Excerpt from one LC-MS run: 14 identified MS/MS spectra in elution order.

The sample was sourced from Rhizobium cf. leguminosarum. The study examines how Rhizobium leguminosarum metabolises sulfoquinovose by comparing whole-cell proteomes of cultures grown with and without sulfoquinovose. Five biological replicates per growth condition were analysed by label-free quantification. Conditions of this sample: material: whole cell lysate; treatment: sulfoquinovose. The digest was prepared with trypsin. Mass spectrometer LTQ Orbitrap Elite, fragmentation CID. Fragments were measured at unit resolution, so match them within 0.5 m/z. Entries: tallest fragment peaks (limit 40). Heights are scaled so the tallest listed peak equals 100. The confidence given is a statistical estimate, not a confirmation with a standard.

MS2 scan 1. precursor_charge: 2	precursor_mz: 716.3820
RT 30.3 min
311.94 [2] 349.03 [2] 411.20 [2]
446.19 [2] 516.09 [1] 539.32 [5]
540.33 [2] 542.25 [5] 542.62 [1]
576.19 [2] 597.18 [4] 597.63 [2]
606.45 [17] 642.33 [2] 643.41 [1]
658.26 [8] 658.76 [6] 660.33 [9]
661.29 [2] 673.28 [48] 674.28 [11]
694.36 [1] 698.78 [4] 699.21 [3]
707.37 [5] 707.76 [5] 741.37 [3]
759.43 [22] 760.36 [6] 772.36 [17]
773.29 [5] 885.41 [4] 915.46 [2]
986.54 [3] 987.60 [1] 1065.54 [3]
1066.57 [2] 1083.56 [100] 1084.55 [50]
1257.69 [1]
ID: GYKPTLVPGTGGER
Assignment confidence: 0.99
Fragment ions:
576.19: y6
673.28: y7
772.36: y8
885.41: y9
1083.56: y11
542.25: y11(2+)
606.45: y12(2+)
349.03: b3
446.19: b4
660.33: b6
759.43: b7
1257.69: b13
1065.54: y11-H2O
642.33: b6-H2O
741.37: b7-H2O
707.37: p-H2O(2+)
661.29: b6 13C
674.28: y7 13C
760.36: b7 13C
773.29: y8 13C
1084.55: y11 13C

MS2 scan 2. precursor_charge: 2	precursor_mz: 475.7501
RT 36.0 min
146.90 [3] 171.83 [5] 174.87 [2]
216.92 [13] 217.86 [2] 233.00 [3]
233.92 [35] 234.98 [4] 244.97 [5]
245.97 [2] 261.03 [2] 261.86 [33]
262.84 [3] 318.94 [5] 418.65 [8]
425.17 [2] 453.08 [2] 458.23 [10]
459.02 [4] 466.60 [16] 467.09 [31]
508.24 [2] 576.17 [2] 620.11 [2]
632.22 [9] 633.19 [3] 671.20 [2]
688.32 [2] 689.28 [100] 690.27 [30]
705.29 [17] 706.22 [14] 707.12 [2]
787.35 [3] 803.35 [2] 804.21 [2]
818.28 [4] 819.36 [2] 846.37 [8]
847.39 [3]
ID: NFGGTDLVK
Assignment confidence: 0.99
Fragment ions:
146.90: y1
632.22: y6
689.28: y7
418.65: y8(2+)
261.86: b2
318.94: b3
705.29: b7
804.21: b8
671.20: y7-H2O
818.28: y8-H2O
244.97: b2-NH3
787.35: b8-NH3
233.92: a2
467.09: p-H2O(2+)
633.19: y6 13C
690.27: y7 13C

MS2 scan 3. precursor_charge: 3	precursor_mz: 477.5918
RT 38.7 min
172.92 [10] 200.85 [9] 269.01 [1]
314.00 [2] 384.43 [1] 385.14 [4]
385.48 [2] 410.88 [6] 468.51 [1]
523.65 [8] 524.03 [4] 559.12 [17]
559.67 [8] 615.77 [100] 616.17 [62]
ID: SIIAGEQHSTIFK
Assignment confidence: 0.90
Fragment ions:
523.65: y9(2+)
559.12: y10(2+)
615.77: y11(2+)
410.88: y11(3+)
200.85: b2
314.00: b3
385.14: b4
172.92: a2

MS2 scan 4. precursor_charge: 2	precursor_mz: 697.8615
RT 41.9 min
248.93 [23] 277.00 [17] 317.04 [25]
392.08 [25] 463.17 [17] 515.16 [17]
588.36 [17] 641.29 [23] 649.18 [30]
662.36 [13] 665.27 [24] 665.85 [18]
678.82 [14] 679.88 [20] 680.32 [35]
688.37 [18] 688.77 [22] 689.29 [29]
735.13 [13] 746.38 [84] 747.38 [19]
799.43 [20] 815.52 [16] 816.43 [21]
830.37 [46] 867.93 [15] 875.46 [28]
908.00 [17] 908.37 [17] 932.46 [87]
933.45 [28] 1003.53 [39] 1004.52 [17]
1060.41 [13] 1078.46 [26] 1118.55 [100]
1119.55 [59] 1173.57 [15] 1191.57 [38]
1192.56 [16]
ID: IYDAGEGTTAVIGK
Assignment confidence: 0.99
Fragment ions:
317.04: y3
588.36: y6
746.38: y8
875.46: y9
932.46: y10
1003.53: y11
1118.55: y12
641.29: y13(2+)
277.00: b2
392.08: b3
463.17: b4
649.18: b6
908.37: b9
1078.46: b11
1191.57: b12
1060.41: b11-H2O
1173.57: b12-H2O
688.77: p-H2O(2+)
747.38: y8 13C
933.45: y10 13C
1004.52: y11 13C
1119.55: y12 13C
1192.56: b12 13C

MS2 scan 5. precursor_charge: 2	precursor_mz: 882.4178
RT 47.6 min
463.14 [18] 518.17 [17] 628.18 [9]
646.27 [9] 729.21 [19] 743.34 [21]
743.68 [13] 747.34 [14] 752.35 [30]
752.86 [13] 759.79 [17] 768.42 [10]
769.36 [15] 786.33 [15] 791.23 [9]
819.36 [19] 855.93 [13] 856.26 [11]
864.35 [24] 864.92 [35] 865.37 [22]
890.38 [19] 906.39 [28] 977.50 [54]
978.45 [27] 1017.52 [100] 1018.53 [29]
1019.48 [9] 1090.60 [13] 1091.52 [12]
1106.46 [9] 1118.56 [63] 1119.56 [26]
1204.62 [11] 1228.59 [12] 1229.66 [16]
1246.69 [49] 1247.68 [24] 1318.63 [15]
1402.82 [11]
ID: METGVQTPEETLETAK
Assignment confidence: 0.90
Fragment ions:
1017.52: y9
1118.56: y10
1246.69: y11
1402.82: y13
752.35: y14(2+)
518.17: b5
646.27: b6
747.34: b7
1228.59: y11-H2O
628.18: b6-H2O
1018.53: y9 13C
1119.56: y10 13C
1247.68: y11 13C

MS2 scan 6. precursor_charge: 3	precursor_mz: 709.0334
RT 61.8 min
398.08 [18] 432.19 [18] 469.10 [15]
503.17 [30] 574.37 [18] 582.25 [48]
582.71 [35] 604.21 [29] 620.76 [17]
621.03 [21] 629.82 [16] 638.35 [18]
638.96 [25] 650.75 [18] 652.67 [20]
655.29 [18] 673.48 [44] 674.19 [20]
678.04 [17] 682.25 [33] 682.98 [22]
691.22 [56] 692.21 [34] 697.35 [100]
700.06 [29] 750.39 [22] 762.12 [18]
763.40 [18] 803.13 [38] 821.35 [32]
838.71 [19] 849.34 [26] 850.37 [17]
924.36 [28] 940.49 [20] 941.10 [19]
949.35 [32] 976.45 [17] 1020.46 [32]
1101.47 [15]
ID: DGILHTSTVPAAISASTADAAR
Assignment confidence: 0.99
Fragment ions:
432.19: y4
503.17: y5
604.21: y6
691.22: y7
849.34: y9
650.75: y14(2+)
924.36: b9
582.25: b12(2+)
638.96: b13(2+)
682.25: b14(2+)
940.49: b20(2+)
976.45: b21(2+)
674.19: y7-NH3
629.82: b13-H2O(2+)
673.48: b14-H2O(2+)
850.37: y9 13C

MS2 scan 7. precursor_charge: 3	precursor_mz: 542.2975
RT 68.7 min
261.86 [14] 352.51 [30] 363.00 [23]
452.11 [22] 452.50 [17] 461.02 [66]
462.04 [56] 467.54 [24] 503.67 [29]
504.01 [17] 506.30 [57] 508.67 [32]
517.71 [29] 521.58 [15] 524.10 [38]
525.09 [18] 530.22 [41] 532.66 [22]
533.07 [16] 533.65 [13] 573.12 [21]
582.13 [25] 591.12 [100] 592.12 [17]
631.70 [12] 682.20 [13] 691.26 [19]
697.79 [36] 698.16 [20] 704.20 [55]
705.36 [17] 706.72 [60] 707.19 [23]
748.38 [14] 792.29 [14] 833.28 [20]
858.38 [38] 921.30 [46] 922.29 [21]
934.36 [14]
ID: VIDHLLTEIEVTDK
Assignment confidence: 0.99
Fragment ions:
261.86: y2
363.00: y3
591.12: y5
704.20: y6
352.51: y6(2+)
833.28: y7
934.36: y8
467.54: y8(2+)
524.10: y9(2+)
706.72: y12(2+)
691.26: b6
792.29: b7
921.30: b8
461.02: b8(2+)
517.71: b9(2+)
582.13: b10(2+)
631.70: b11(2+)
682.20: b12(2+)
452.11: b8-H2O(2+)
508.67: b9-H2O(2+)
573.12: y5-H2O or b10-H2O(2+)
592.12: y5 13C
705.36: y6 13C
922.29: b8 13C

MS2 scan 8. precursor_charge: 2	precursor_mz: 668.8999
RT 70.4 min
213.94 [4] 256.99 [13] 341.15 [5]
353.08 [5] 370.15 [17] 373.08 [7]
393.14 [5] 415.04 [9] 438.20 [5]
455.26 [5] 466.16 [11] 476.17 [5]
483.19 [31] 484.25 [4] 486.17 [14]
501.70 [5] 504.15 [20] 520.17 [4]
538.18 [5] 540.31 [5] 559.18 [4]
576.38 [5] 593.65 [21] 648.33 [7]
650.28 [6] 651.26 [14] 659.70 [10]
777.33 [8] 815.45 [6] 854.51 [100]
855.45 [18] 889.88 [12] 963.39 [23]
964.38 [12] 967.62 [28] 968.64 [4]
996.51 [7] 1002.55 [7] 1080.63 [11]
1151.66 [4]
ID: NAALLPQGALAGLK
Assignment confidence: 0.90
Fragment ions:
854.51: y9
967.62: y10
1080.63: y11
1151.66: y12
576.38: y12(2+)
256.99: b3
370.15: b4
483.19: b5
353.08: b4-NH3
466.16: b5-NH3
1002.55: b11-H2O
455.26: a5
659.70: p-H2O(2+)
855.45: y9 13C
968.64: y10 13C

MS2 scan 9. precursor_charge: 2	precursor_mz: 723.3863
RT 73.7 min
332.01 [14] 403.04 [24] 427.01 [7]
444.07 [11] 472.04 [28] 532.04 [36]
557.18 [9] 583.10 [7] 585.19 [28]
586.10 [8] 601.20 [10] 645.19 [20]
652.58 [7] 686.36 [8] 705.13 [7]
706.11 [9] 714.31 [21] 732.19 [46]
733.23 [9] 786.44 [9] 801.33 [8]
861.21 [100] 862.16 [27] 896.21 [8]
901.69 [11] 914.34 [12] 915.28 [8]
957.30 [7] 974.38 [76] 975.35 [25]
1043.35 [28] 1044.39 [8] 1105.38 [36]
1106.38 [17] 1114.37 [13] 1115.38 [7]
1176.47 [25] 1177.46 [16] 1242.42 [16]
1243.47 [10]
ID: IGVAMIESLEAQGK
Assignment confidence: 0.99
Fragment ions:
332.01: y3
403.04: y4
532.04: y5
645.19: y6
732.19: y7
861.21: y8
974.38: y9
1105.38: y10
1176.47: y11
472.04: b5
585.19: b6
801.33: b8
914.34: b9
1043.35: b10
1114.37: b11
1242.42: b12
957.30: y9-NH3
896.21: b9-H2O
444.07: a5
557.18: a6
586.10: b6 13C
733.23: y7 13C
862.16: y8 13C
915.28: b9 13C
975.35: y9 13C
1044.39: b10 13C
1106.38: y10 13C
1115.38: b11 13C
1177.46: y11 13C
1243.47: b12 13C

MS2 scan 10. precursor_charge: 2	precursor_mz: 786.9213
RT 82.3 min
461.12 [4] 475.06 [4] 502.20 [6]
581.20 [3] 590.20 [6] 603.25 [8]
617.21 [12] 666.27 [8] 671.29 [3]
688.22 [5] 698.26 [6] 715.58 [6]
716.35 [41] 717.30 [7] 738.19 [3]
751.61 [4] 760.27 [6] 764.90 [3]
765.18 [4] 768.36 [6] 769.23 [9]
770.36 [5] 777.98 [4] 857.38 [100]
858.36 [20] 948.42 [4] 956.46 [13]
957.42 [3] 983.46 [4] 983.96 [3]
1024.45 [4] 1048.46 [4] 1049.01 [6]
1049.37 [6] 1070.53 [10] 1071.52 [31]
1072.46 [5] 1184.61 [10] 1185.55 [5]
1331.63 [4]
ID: AAVFIDVPGLETNAR
Assignment confidence: 0.99
Fragment ions:
461.12: y4
590.20: y5
760.27: y7
857.38: y8
956.46: y9
1071.52: y10
1184.61: y11
1331.63: y12
666.27: y12(2+)
502.20: b5
617.21: b6
716.35: b7
983.46: b10
698.26: b7-H2O
777.98: p-H2O(2+)
717.30: b7 13C
858.36: y8 13C
957.42: y9 13C
1072.46: y10 13C

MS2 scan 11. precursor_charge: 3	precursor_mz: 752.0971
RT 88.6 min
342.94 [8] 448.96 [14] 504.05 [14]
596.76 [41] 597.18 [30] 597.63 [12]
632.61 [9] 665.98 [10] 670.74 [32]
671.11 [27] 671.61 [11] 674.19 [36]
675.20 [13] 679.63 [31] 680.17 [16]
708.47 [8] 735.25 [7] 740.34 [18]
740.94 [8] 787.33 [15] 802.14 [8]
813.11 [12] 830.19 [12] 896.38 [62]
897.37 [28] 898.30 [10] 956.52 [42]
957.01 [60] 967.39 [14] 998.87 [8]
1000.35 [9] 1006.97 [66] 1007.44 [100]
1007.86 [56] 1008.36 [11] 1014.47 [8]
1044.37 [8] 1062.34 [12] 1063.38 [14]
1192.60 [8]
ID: IQTPVIHSDAPQAPLVDLVLK
Assignment confidence: 0.90
Fragment ions:
896.38: y8
448.96: y8(2+)
967.39: y9
1192.60: y11
596.76: y11(2+)
632.61: y12(2+)
802.14: y15(2+)
957.01: y18(2+)
1007.44: y19(2+)
342.94: b3
1062.34: b10
679.63: b13(2+)
1044.37: b10-H2O
670.74: b13-H2O(2+)
897.37: y8 13C

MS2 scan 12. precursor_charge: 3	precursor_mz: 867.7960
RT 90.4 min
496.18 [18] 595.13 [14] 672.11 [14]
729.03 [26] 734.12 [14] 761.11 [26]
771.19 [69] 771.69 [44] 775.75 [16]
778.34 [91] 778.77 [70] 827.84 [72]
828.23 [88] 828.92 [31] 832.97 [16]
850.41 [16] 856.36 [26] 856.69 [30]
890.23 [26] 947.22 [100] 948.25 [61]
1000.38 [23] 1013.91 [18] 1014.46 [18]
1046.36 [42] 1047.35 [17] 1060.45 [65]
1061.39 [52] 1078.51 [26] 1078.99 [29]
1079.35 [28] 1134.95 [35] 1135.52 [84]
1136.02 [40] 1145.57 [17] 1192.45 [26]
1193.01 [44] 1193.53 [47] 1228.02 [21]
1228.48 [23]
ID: NVVIDHGVIIPEGLVVGEDAELDAK
Assignment confidence: 0.99
Fragment ions:
761.11: y7
890.23: y8
947.22: y9
1046.36: y10
771.19: y15(2+)
1060.45: b10
672.11: b13(2+)
729.03: b14(2+)
778.34: b15(2+)
856.69: b17(2+)
1014.46: b20(2+)
1078.99: b21(2+)
1135.52: b22(2+)
1193.01: b23(2+)
1228.48: b24(2+)
1079.35: y21-H2O(2+)
827.84: y16(2+) or b16(2+)
1145.57: y22(2+) or y11
948.25: y9 13C
1047.35: y10 13C
1061.39: b10 13C

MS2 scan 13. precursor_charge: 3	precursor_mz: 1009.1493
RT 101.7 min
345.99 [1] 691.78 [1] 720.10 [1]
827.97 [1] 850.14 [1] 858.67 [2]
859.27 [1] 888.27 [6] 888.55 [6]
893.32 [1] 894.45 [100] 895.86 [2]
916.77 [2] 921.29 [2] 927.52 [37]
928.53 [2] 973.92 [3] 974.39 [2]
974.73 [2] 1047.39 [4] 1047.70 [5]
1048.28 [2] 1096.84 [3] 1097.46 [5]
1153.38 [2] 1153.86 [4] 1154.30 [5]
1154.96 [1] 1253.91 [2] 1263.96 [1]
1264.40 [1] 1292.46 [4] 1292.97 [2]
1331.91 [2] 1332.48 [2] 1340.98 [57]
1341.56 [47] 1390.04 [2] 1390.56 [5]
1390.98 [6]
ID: FVVPGGYIVFDDYGDFAHSPEVGPAVDR
Assignment confidence: 0.90
Fragment ions:
916.77: y17(2+)
973.92: y18(2+)
1047.70: y19(2+)
1097.46: y20(2+)
1153.86: y21(2+)
1340.98: y25(2+)
894.45: y25(3+)
1390.56: y26(2+)
927.52: y26(3+)

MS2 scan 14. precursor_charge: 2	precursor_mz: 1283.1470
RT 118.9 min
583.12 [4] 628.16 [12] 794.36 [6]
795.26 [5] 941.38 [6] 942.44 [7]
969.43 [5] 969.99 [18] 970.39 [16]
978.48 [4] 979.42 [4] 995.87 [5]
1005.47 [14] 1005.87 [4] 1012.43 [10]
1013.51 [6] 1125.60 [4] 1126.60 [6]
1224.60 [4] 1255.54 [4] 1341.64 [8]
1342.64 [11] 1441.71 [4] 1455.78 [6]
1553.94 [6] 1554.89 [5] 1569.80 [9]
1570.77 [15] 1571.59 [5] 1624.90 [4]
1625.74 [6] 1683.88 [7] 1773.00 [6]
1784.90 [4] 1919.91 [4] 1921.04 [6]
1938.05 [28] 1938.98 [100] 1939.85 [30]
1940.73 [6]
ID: GAWELAPGTIDISELAFDFTNIGK
Assignment confidence: 0.90
Fragment ions:
794.36: y7
941.38: y8
1012.43: y9
1125.60: y10
1341.64: y12
1569.80: y14
1938.05: y18
969.99: y18(2+)
1005.47: y19(2+)
628.16: b6
1224.60: b12
1553.94: b15
1624.90: b16
1919.91: y18-H2O
1921.04: y18-NH3
978.48: b10-H2O
1013.51: y9 13C
1554.89: b15 13C